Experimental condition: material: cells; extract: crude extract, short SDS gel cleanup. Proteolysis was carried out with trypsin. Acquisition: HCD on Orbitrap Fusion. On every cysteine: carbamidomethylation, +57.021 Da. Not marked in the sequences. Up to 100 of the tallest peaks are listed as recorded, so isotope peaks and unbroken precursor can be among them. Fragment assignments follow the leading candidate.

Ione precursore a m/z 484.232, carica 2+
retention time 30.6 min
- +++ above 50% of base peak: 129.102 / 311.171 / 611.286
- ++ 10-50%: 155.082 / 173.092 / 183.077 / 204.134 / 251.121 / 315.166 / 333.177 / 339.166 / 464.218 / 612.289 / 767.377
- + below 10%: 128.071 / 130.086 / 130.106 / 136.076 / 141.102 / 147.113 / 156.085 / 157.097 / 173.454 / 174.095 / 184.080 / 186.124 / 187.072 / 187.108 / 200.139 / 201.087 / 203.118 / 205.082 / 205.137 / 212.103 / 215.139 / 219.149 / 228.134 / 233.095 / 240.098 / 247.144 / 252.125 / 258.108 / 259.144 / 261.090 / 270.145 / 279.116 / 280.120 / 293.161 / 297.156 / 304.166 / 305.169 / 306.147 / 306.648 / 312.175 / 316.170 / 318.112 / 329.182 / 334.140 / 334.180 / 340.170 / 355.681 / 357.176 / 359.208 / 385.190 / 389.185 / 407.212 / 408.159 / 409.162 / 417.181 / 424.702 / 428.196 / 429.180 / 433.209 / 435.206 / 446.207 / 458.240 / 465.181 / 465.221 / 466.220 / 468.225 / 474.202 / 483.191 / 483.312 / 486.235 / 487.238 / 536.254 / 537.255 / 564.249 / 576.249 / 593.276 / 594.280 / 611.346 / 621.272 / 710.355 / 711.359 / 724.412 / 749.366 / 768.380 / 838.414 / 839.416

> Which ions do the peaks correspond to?
147.113 y1, 204.134 y2, 333.177 y3, 464.218 y4, 611.286 y5, 306.147 y5 2+, 710.355 y6, 355.681 y6 2+, 767.377 y7, 838.414 y8, 201.087 b2, 258.108 b3, 357.176 b4, 129.102 y1-H2O, 130.086 y1-NH3, 186.124 y2-H2O, 187.108 y2-NH3, 315.166 y3-H2O, 446.207 y4-H2O, 593.276 y5-H2O, 749.366 y7-H2O, 183.077 b2-H2O, 240.098 b3-H2O, 339.166 b4-H2O, 486.235 b5-H2O, 173.092 a2, 329.182 a4, 157.097 internal GV, 187.072 internal EG, 219.149 internal VF-CO, 228.134 internal AGV, 233.095 internal ME-CO, 247.144 internal VF, 251.121 internal FM-CO, 261.090 internal ME, 279.116 internal FM, 304.166 internal GVF, 318.112 internal MEG, 408.159 internal FME, 435.206 internal GVFM, 465.181 internal FMEG, 130.106 y1-H2O M+1, 174.095 a2 M+1, 184.080 b2-H2O M+1, 205.137 y2 M+1, 252.125 internal FM-CO M+1, 280.120 internal FM M+1, 305.169 internal GVF M+1, 306.648 y5 2+ M+1, 316.170 y3-H2O M+1, 334.180 y3 M+1, 340.170 b4-H2O M+1, 409.162 internal FME M+1, 465.221 y4 M+1, 466.220 y4 M+2, 487.238 b5-H2O M+1, 594.280 y5-H2O M+1, 612.289 y5 M+1, 711.359 y6 M+1, 768.380 y7 M+1, 839.416 y8 M+1

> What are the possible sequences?
- EAGVFMEGK: 99%

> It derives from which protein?
Periplasmic component of nickel/cobalt ECF transporter, NikK (SMUL_1631, A0AA86AMC1, Sulfurospirillum multivorans), residues 58 to 66.